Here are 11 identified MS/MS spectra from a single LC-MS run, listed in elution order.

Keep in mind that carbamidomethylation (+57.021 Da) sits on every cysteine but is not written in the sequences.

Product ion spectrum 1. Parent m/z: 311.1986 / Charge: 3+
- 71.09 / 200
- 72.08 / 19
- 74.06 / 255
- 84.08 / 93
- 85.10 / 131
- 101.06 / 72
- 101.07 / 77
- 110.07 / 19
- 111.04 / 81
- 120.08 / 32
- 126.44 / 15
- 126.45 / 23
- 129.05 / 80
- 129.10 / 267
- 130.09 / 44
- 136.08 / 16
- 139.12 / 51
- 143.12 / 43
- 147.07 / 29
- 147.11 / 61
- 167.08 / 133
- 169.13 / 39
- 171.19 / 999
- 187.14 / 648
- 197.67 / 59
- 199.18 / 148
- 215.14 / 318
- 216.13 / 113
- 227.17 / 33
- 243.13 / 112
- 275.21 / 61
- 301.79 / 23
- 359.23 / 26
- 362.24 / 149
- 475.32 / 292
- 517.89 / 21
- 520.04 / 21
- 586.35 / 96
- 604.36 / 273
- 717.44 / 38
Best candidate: TLLELSKK - confident
PTMs: none
Elemental formula: C42H78N10O13
Calculated monoisotopic mass: 930.5750 Da
Intensity explained: 58%
Source protein: Chromosome disjunction protein 3 (SMACR_02796, A0A8S9A0Y7)
Protein positions: 659-666
Residues the ladder does not order: T1-L2
Fragment annotation:
- 71.09 / 200 unassigned
- 72.08 / 19 unassigned
- 74.06 / 255 y1^2+
- 84.08 / 93 immonium K-17
- 85.10 / 131 unassigned
- 101.06 / 72 unassigned
- 101.07 / 77 unassigned
- 110.07 / 19 unassigned
- 111.04 / 81 unassigned
- 120.08 / 32 unassigned
- 126.44 / 15 unassigned
- 126.45 / 23 unassigned
- 129.05 / 80 unassigned
- 129.10 / 267 y1-18
- 130.09 / 44 y1-17
- 136.08 / 16 unassigned
- 139.12 / 51 unassigned
- 143.12 / 43 unassigned
- 147.07 / 29 unassigned
- 147.11 / 61 y1
- 167.08 / 133 unassigned
- 169.13 / 39 unassigned
- 171.19 / 999 unassigned
- 187.14 / 648 a2
- 197.67 / 59 unassigned
- 199.18 / 148 int(LL-28)
- 215.14 / 318 b2
- 216.13 / 113 int(SK)
- 227.17 / 33 int(LL)
- 243.13 / 112 int(LE)
- 275.21 / 61 y2
- 301.79 / 23 unassigned
- 359.23 / 26 y6^2+
- 362.24 / 149 y3
- 475.32 / 292 y4
- 517.89 / 21 unassigned
- 520.04 / 21 unassigned
- 586.35 / 96 y5-18
- 604.36 / 273 y5
- 717.44 / 38 y6

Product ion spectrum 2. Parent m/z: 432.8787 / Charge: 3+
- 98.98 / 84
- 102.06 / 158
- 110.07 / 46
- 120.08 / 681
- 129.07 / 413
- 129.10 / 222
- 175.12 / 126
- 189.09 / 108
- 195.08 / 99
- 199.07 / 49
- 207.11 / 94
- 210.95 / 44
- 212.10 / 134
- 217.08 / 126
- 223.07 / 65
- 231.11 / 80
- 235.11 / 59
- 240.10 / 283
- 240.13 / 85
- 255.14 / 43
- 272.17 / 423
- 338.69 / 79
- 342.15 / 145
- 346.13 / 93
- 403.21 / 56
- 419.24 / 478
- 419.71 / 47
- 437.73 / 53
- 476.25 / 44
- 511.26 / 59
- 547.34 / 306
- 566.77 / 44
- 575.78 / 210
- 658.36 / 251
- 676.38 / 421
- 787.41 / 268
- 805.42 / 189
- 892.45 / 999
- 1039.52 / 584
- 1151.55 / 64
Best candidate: EQFSEEKFPR - confident
PTMs: none
Elemental formula: C58H85N15O19
Calculated monoisotopic mass: 1295.6146 Da
Intensity explained: 78%
Source protein: GST N-terminal domain-containing protein (SMACR_04035, A0A8S8ZZK8)
Protein positions: 225-234
Residues the ladder does not order: E1-Q2
Fragment annotation:
- 98.98 / 84 unassigned
- 102.06 / 158 a1
- 110.07 / 46 unassigned
- 120.08 / 681 immonium F
- 129.07 / 413 unassigned
- 129.10 / 222 unassigned
- 175.12 / 126 y1
- 189.09 / 108 int(SE-28)
- 195.08 / 99 unassigned
- 199.07 / 49 int(SE-18)
- 207.11 / 94 int(FS-28)
- 210.95 / 44 unassigned
- 212.10 / 134 unassigned
- 217.08 / 126 int(SE)
- 223.07 / 65 unassigned
- 231.11 / 80 unassigned
- 235.11 / 59 int(FS)
- 240.10 / 283 b2-18
- 240.13 / 85 unassigned
- 255.14 / 43 y2-17
- 272.17 / 423 y2
- 338.69 / 79 y5^2+
- 342.15 / 145 unassigned
- 346.13 / 93 unassigned
- 403.21 / 56 y6^2+
- 419.24 / 478 y3
- 419.71 / 47 unassigned
- 437.73 / 53 y7-18^2+
- 476.25 / 44 unassigned
- 511.26 / 59 y8-18^2+
- 547.34 / 306 y4
- 566.77 / 44 unassigned
- 575.78 / 210 y9-17^2+
- 658.36 / 251 y5-18
- 676.38 / 421 y5
- 787.41 / 268 y6-18
- 805.42 / 189 y6
- 892.45 / 999 y7
- 1039.52 / 584 y8
- 1151.55 / 64 unassigned

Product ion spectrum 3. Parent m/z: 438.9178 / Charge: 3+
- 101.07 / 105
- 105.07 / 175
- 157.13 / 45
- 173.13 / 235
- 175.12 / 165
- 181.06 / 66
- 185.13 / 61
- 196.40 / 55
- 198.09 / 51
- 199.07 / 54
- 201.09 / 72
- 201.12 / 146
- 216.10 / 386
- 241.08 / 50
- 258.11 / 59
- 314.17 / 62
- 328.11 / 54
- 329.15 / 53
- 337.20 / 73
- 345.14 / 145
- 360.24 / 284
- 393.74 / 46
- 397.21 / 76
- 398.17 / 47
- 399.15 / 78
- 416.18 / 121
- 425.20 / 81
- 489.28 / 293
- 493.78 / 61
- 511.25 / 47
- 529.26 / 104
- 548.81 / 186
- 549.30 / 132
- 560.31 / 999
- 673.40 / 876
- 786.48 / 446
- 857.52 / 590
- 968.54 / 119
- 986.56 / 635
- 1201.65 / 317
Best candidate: ISQEALLAEGKR - confident
PTMs: none
Elemental formula: C56H99N17O19
Calculated monoisotopic mass: 1313.7303 Da
Intensity explained: 90%
Source protein: 5-methyltetrahydropteroyltriglutamate--homocysteine S-methyltransferase (SMACR_05345, A0A8S8ZWH3)
Protein positions: 30-41
Residues the ladder does not order: G10-K11
Fragment annotation:
- 101.07 / 105 immonium Q
- 105.07 / 175 unassigned
- 157.13 / 45 int(AL-28)
- 173.13 / 235 a2
- 175.12 / 165 y1
- 181.06 / 66 unassigned
- 185.13 / 61 int(AL)
- 196.40 / 55 unassigned
- 198.09 / 51 int(SQ-18)
- 199.07 / 54 unassigned
- 201.09 / 72 int(EA)
- 201.12 / 146 b2
- 216.10 / 386 int(SQ)
- 241.08 / 50 unassigned
- 258.11 / 59 int(QE)
- 314.17 / 62 int(EAL)
- 328.11 / 54 unassigned
- 329.15 / 53 int(QEA)
- 337.20 / 73 y6^2+
- 345.14 / 145 int(SQE)
- 360.24 / 284 y3
- 393.74 / 46 y7^2+
- 397.21 / 76 unassigned
- 398.17 / 47 unassigned
- 399.15 / 78 unassigned
- 416.18 / 121 int(SQEA)
- 425.20 / 81 unassigned
- 489.28 / 293 y4
- 493.78 / 61 y9^2+
- 511.25 / 47 b5-18
- 529.26 / 104 b5
- 548.81 / 186 y10-18^2+
- 549.30 / 132 y10-17^2+
- 560.31 / 999 y5
- 673.40 / 876 y6
- 786.48 / 446 y7
- 857.52 / 590 y8
- 968.54 / 119 y9-18
- 986.56 / 635 y9
- 1201.65 / 317 y11

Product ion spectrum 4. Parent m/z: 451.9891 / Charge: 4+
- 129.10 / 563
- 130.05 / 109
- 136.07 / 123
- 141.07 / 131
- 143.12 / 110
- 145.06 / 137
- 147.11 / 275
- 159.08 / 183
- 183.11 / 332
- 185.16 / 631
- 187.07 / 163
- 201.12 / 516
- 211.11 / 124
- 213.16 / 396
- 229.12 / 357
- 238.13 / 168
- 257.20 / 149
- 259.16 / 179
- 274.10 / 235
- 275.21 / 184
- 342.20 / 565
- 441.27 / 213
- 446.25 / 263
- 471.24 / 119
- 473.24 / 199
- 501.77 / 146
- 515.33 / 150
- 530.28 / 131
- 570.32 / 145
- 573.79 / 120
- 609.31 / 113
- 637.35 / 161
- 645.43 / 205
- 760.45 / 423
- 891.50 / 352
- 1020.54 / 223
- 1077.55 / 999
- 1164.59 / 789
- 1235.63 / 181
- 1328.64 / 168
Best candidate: LVEVEASGEMDELKKK - confident
PTMs: none
Elemental formula: C77H133N19O28S
Calculated monoisotopic mass: 1803.9288 Da
Intensity explained: 83%
Source protein: histidine kinase (SMACR_00616, A0A8S8ZHC5)
Protein positions: 665-680
Residues the ladder does not order: L1-V2, E12-K14
Fragment annotation:
- 129.10 / 563 y1-18
- 130.05 / 109 unassigned
- 136.07 / 123 unassigned
- 141.07 / 131 int(AS-18)
- 143.12 / 110 unassigned
- 145.06 / 137 int(SG)
- 147.11 / 275 y1
- 159.08 / 183 int(AS)
- 183.11 / 332 unassigned
- 185.16 / 631 a2
- 187.07 / 163 int(GE)
- 201.12 / 516 int(VE-28)
- 211.11 / 124 int(VE-18)
- 213.16 / 396 b2
- 229.12 / 357 int(VE)
- 238.13 / 168 unassigned
- 257.20 / 149 y2-18
- 259.16 / 179 unassigned
- 274.10 / 235 int(SGE)
- 275.21 / 184 y2
- 342.20 / 565 b3
- 441.27 / 213 b4
- 446.25 / 263 y7^2+
- 471.24 / 119 unassigned
- 473.24 / 199 unassigned
- 501.77 / 146 y8-18^2+
- 515.33 / 150 unassigned
- 530.28 / 131 y9-18^2+
- 570.32 / 145 b5
- 573.79 / 120 y10-18^2+
- 609.31 / 113 y11-18^2+
- 637.35 / 161 unassigned
- 645.43 / 205 y5
- 760.45 / 423 y6
- 891.50 / 352 y7
- 1020.54 / 223 y8
- 1077.55 / 999 y9
- 1164.59 / 789 y10
- 1235.63 / 181 y11
- 1328.64 / 168 unassigned

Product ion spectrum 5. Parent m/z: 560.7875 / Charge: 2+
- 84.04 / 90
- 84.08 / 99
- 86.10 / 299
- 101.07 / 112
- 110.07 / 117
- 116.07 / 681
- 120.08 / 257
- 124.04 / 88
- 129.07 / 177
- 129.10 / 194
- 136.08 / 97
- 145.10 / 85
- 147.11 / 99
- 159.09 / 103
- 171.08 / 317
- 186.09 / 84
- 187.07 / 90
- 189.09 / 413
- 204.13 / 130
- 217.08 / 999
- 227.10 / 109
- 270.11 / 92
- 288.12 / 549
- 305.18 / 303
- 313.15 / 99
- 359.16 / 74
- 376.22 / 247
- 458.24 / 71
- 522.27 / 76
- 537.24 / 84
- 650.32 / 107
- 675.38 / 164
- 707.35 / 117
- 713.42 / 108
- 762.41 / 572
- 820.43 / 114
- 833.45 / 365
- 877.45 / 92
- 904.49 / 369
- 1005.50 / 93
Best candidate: TDAASIWATGK - confident
PTMs: none
Elemental formula: C49H77N13O17
Calculated monoisotopic mass: 1119.5560 Da
Intensity explained: 61%
Source protein: Homoaconitase, mitochondrial (SMACR_05116, A0A8S8ZMY5)
Protein positions: 213-223
Residues the ladder does not order: T1-D2, I6-W7
Fragment annotation:
- 84.04 / 90 unassigned
- 84.08 / 99 immonium K-17
- 86.10 / 299 immonium L/I
- 101.07 / 112 unassigned
- 110.07 / 117 unassigned
- 116.07 / 681 unassigned
- 120.08 / 257 unassigned
- 124.04 / 88 unassigned
- 129.07 / 177 unassigned
- 129.10 / 194 y1-18
- 136.08 / 97 unassigned
- 145.10 / 85 unassigned
- 147.11 / 99 y1
- 159.09 / 103 immonium W
- 171.08 / 317 unassigned
- 186.09 / 84 unassigned
- 187.07 / 90 unassigned
- 189.09 / 413 a2
- 204.13 / 130 y2
- 217.08 / 999 b2
- 227.10 / 109 unassigned
- 270.11 / 92 b3-18
- 288.12 / 549 b3
- 305.18 / 303 y3
- 313.15 / 99 unassigned
- 359.16 / 74 unassigned
- 376.22 / 247 y4
- 458.24 / 71 int(ASIW)
- 522.27 / 76 unassigned
- 537.24 / 84 unassigned
- 650.32 / 107 unassigned
- 675.38 / 164 y6
- 707.35 / 117 unassigned
- 713.42 / 108 unassigned
- 762.41 / 572 y7
- 820.43 / 114 unassigned
- 833.45 / 365 y8
- 877.45 / 92 unassigned
- 904.49 / 369 y9
- 1005.50 / 93 unassigned
Likely interfering peptide: ADVNHLGLGQP, charge 2, m/z 560.79; its peaks: y1 116.07, b2 187.07, b5 537.24, b6 650.32, b7 707.35, b8 820.43, b9 877.45, b10 1005.50

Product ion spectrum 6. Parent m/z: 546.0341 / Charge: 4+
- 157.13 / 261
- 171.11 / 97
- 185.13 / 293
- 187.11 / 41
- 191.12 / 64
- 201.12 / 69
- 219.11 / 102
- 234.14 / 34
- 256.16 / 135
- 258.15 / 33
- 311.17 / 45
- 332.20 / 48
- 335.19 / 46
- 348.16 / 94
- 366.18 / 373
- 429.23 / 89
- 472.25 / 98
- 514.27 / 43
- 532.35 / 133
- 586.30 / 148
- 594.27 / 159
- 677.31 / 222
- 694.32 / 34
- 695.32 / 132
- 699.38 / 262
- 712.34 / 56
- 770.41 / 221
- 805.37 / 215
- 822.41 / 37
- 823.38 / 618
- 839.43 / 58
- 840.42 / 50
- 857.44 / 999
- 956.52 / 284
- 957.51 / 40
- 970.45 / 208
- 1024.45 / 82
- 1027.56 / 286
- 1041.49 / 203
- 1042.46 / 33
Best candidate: DLHPMTQFAIAVSALNHTSK - confident
PTMs: none
Elemental formula: C96H153N27O29S
Calculated monoisotopic mass: 2180.1048 Da
Intensity explained: 90%
Source protein: Citrate synthase (SMACR_05990, A0A8S8ZT26)
Protein positions: 161-180
Residues the ladder does not order: D1-H3, P4-M5, S19-K20
Fragment annotation:
- 157.13 / 261 unassigned
- 171.11 / 97 int(AV)
- 185.13 / 293 int(AI)
- 187.11 / 41 int(VS)
- 191.12 / 64 int(FA-28)
- 201.12 / 69 a2
- 219.11 / 102 int(FA)
- 234.14 / 34 y2
- 256.16 / 135 int(AIA)
- 258.15 / 33 int(AVS)
- 311.17 / 45 unassigned
- 332.20 / 48 int(FAI)
- 335.19 / 46 y3
- 348.16 / 94 b6^2+
- 366.18 / 373 b3
- 429.23 / 89 y8^2+
- 472.25 / 98 y4
- 514.27 / 43 y10^2+
- 532.35 / 133 unassigned
- 586.30 / 148 y5
- 594.27 / 159 b5
- 677.31 / 222 b6-18
- 694.32 / 34 unassigned
- 695.32 / 132 b6
- 699.38 / 262 y6
- 712.34 / 56 unassigned
- 770.41 / 221 y7
- 805.37 / 215 b7-18
- 822.41 / 37 unassigned
- 823.38 / 618 b7
- 839.43 / 58 y8-18
- 840.42 / 50 y8-17
- 857.44 / 999 y8
- 956.52 / 284 y9
- 957.51 / 40 unassigned
- 970.45 / 208 b8
- 1024.45 / 82 b9-17
- 1027.56 / 286 y10
- 1041.49 / 203 b9
- 1042.46 / 33 unassigned

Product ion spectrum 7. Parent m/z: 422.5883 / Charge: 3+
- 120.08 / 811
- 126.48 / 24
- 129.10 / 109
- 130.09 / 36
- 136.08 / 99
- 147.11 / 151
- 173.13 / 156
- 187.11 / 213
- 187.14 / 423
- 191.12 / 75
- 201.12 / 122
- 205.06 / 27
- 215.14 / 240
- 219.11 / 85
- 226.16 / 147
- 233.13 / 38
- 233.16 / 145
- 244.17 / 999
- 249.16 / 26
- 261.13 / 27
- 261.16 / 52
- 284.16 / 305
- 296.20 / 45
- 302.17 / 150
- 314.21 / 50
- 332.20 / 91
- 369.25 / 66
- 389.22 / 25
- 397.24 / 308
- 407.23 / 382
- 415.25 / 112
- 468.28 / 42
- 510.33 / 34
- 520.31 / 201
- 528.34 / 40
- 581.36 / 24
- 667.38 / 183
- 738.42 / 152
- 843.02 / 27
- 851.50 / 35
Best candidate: TISLIAFIYPK - confident
PTMs: none
Elemental formula: C63H100N12O15
Calculated monoisotopic mass: 1264.7431 Da
Intensity explained: 93%
Source protein: ABM domain-containing protein (SMACR_08212, A0A8S8ZF44)
Protein positions: 2-12
Residues the ladder does not order: T1-I2
Fragment annotation:
- 120.08 / 811 immonium F
- 126.48 / 24 unassigned
- 129.10 / 109 y1-18
- 130.09 / 36 y1-17
- 136.08 / 99 immonium Y
- 147.11 / 151 y1
- 173.13 / 156 int(IS-28)
- 187.11 / 213 unassigned
- 187.14 / 423 a2
- 191.12 / 75 int(AF-28)
- 201.12 / 122 int(IS)
- 205.06 / 27 unassigned
- 215.14 / 240 b2
- 219.11 / 85 int(AF)
- 226.16 / 147 y2-18
- 233.13 / 38 int(YP-28)
- 233.16 / 145 int(FI-28)
- 244.17 / 999 y2
- 249.16 / 26 unassigned
- 261.13 / 27 int(YP)
- 261.16 / 52 int(FI)
- 284.16 / 305 b3-18
- 296.20 / 45 int(ISL-18)
- 302.17 / 150 b3
- 314.21 / 50 int(ISL)
- 332.20 / 91 int(IAF)
- 369.25 / 66 unassigned
- 389.22 / 25 y3-18
- 397.24 / 308 b4-18
- 407.23 / 382 y3
- 415.25 / 112 b4
- 468.28 / 42 unassigned
- 510.33 / 34 b5-18
- 520.31 / 201 y4
- 528.34 / 40 b5
- 581.36 / 24 b6-18
- 667.38 / 183 y5
- 738.42 / 152 y6
- 843.02 / 27 unassigned
- 851.50 / 35 y7

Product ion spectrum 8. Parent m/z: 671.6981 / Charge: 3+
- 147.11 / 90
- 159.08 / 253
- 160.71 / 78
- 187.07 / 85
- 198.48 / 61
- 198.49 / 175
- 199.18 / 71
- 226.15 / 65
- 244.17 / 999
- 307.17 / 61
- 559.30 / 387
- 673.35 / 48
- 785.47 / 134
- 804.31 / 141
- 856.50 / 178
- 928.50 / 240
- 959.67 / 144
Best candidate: SAGEEEAEKLLALLSLDPK - fairly confident
PTMs: none
Elemental formula: C88H149N21O32
Calculated monoisotopic mass: 2012.0678 Da
Intensity explained: 68%
Source protein: Diphthine--ammonia ligase (SMACR_04330, A0A8S9A1V8)
Protein positions: 367-385
Residues the ladder does not order: S1-A2, G3-L11, S15-D17
Fragment annotation:
- 147.11 / 90 y1
- 159.08 / 253 b2
- 160.71 / 78 unassigned
- 187.07 / 85 int(GE)
- 198.48 / 61 unassigned
- 198.49 / 175 unassigned
- 199.18 / 71 unassigned
- 226.15 / 65 y2-18
- 244.17 / 999 y2
- 307.17 / 61 unassigned
- 559.30 / 387 y5
- 673.35 / 48 unassigned
- 785.47 / 134 y7
- 804.31 / 141 unassigned
- 856.50 / 178 y8
- 928.50 / 240 unassigned
- 959.67 / 144 unassigned

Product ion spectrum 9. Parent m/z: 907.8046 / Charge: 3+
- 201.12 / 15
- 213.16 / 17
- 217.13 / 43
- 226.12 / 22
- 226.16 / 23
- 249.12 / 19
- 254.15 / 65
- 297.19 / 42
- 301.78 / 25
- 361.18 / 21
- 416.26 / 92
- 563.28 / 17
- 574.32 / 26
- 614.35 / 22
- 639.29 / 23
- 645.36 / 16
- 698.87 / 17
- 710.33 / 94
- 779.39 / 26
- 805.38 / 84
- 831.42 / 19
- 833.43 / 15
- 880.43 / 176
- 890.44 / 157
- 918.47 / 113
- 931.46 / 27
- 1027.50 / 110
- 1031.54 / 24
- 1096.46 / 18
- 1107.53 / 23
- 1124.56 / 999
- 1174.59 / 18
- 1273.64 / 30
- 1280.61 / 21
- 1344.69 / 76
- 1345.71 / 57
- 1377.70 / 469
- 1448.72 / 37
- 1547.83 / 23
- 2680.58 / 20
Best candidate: LKNGYGNQWLVAPGVPFGLAFMGER - fairly confident
PTMs: none
Elemental formula: C127H189N33O32S
Calculated monoisotopic mass: 2720.3897 Da
Intensity explained: 69%
Source protein: Amidase domain-containing protein (SMACR_00502, A0A8S9A442)
Protein positions: 497-521
Residues the ladder does not order: L1-L10, P13-V15, G18-L19, F21-M22, G23-R25
Fragment annotation:
- 201.12 / 15 unassigned
- 213.16 / 17 int(LV)
- 217.13 / 43 unassigned
- 226.12 / 22 int(APG)
- 226.16 / 23 unassigned
- 249.12 / 19 unassigned
- 254.15 / 65 int(PGV)
- 297.19 / 42 unassigned
- 301.78 / 25 unassigned
- 361.18 / 21 y3
- 416.26 / 92 unassigned
- 563.28 / 17 unassigned
- 574.32 / 26 unassigned
- 614.35 / 22 unassigned
- 639.29 / 23 y5
- 645.36 / 16 unassigned
- 698.87 / 17 unassigned
- 710.33 / 94 y6
- 779.39 / 26 unassigned
- 805.38 / 84 unassigned
- 831.42 / 19 unassigned
- 833.43 / 15 unassigned
- 880.43 / 176 y8
- 890.44 / 157 unassigned
- 918.47 / 113 unassigned
- 931.46 / 27 unassigned
- 1027.50 / 110 y9
- 1031.54 / 24 unassigned
- 1096.46 / 18 unassigned
- 1107.53 / 23 y10-17
- 1124.56 / 999 y10
- 1174.59 / 18 b10
- 1273.64 / 30 unassigned
- 1280.61 / 21 unassigned
- 1344.69 / 76 b12
- 1345.71 / 57 unassigned
- 1377.70 / 469 y13
- 1448.72 / 37 y14
- 1547.83 / 23 y15
- 2680.58 / 20 unassigned

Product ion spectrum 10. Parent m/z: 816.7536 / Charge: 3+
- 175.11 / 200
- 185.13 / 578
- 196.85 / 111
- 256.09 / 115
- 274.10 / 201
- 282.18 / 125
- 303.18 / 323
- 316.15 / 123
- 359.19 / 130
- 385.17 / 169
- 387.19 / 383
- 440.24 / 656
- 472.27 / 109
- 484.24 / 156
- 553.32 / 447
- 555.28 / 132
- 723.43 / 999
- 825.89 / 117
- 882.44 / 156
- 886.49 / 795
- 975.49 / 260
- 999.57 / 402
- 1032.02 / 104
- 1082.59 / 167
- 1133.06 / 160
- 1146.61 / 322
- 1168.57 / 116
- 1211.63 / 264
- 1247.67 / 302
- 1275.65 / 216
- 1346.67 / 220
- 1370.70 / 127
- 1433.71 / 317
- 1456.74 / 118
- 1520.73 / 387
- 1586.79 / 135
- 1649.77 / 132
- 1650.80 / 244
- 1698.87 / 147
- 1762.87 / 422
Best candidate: IASDLSVIESSAEM[Oxidation]LYGLIHQR - confident
PTMs: oxidation on M14
Elemental formula: C106H174N28O36S
Calculated monoisotopic mass: 2447.2366 Da
Intensity explained: 70%
Source protein: Casein kinase II subunit beta (SMACR_00700, A0A8S8ZY03)
Protein positions: 96-117
Residues the ladder does not order: I1-A2, S3-D4, L5-V7, G17-L18, Q21-R22
Fragment annotation:
- 175.11 / 200 unassigned
- 185.13 / 578 b2
- 196.85 / 111 unassigned
- 256.09 / 115 int(ASD-18)
- 274.10 / 201 int(ASD)
- 282.18 / 125 unassigned
- 303.18 / 323 y2
- 316.15 / 123 int(SDL)
- 359.19 / 130 a4
- 385.17 / 169 unassigned
- 387.19 / 383 b4
- 440.24 / 656 y3
- 472.27 / 109 unassigned
- 484.24 / 156 unassigned
- 553.32 / 447 y4
- 555.28 / 132 unassigned
- 723.43 / 999 y6
- 825.89 / 117 unassigned
- 882.44 / 156 unassigned
- 886.49 / 795 y7
- 975.49 / 260 unassigned
- 999.57 / 402 y8
- 1032.02 / 104 unassigned
- 1082.59 / 167 unassigned
- 1133.06 / 160 unassigned
- 1146.61 / 322 y9
- 1168.57 / 116 unassigned
- 1211.63 / 264 unassigned
- 1247.67 / 302 unassigned
- 1275.65 / 216 y10
- 1346.67 / 220 y11
- 1370.70 / 127 unassigned
- 1433.71 / 317 y12
- 1456.74 / 118 y13-64
- 1520.73 / 387 y13
- 1586.79 / 135 unassigned
- 1649.77 / 132 y14
- 1650.80 / 244 unassigned
- 1698.87 / 147 y15-64
- 1762.87 / 422 y15

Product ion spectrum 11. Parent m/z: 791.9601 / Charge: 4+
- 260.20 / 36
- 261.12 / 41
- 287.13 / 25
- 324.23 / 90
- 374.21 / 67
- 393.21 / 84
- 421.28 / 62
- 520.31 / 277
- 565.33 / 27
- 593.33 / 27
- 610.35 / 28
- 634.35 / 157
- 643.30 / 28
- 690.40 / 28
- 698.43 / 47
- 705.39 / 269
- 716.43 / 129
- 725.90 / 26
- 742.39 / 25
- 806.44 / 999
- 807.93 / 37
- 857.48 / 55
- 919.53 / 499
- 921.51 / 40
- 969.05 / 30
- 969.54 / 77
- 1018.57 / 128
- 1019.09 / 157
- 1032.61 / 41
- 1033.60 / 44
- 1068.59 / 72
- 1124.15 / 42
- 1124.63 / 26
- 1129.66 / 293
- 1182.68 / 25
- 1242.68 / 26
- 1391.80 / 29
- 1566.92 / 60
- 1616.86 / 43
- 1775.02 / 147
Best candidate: IPLPPPTPPSALLSALHAYVPLITANPYLK - fairly confident
PTMs: none
Elemental formula: C153H242N34O38
Calculated monoisotopic mass: 3163.8049 Da
Intensity explained: 79%
Source protein: DUF7053 domain-containing protein (SMACR_08564, A0A8S8ZQK7)
Protein positions: 13-42
Residues the ladder does not order: I1-L3, P5-T7, P8-A11, L12-A18, P27-Y28, L29-K30
Fragment annotation:
- 260.20 / 36 y2
- 261.12 / 41 int(PY)
- 287.13 / 25 int(TAN)
- 324.23 / 90 b3
- 374.21 / 67 int(PYL)
- 393.21 / 84 int(PPPT)
- 421.28 / 62 b4
- 520.31 / 277 y4
- 565.33 / 27 y10^2+
- 593.33 / 27 unassigned
- 610.35 / 28 int(PLITAN)
- 634.35 / 157 y5
- 643.30 / 28 unassigned
- 690.40 / 28 unassigned
- 698.43 / 47 b7-18
- 705.39 / 269 y6
- 716.43 / 129 b7
- 725.90 / 26 unassigned
- 742.39 / 25 unassigned
- 806.44 / 999 y7
- 807.93 / 37 unassigned
- 857.48 / 55 unassigned
- 919.53 / 499 y8
- 921.51 / 40 unassigned
- 969.05 / 30 b19^2+
- 969.54 / 77 unassigned
- 1018.57 / 128 b20^2+
- 1019.09 / 157 unassigned
- 1032.61 / 41 y9
- 1033.60 / 44 unassigned
- 1068.59 / 72 b11
- 1124.15 / 42 unassigned
- 1124.63 / 26 unassigned
- 1129.66 / 293 y10
- 1182.68 / 25 unassigned
- 1242.68 / 26 unassigned
- 1391.80 / 29 y12
- 1566.92 / 60 unassigned
- 1616.86 / 43 unassigned
- 1775.02 / 147 unassigned

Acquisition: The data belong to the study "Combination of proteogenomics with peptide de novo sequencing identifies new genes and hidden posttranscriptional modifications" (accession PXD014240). Organism(s): Sordaria macrospora. Conditions of this sample: strain: R19027 (wild type); genotype: wild type; genome: PRJNA391581; material: mycelium; time: 7 days; medium: BMM liquid medium; method: trypsin digestion, pH 8. The proteins had been digested by trypsin.